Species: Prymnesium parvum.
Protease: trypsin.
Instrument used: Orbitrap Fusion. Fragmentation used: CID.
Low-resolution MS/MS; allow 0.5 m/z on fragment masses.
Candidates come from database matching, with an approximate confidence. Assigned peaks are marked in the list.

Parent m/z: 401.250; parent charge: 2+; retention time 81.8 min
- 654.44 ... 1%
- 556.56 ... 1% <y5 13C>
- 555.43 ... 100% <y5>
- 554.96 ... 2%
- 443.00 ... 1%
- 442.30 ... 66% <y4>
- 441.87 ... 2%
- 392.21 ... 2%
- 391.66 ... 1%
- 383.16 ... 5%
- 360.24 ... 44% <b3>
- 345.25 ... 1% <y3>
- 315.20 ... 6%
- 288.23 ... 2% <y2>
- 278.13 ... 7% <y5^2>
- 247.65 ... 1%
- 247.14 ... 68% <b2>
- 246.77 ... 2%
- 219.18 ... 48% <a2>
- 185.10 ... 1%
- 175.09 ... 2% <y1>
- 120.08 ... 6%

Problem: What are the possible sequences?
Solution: {"FVLPGIR": "confident"}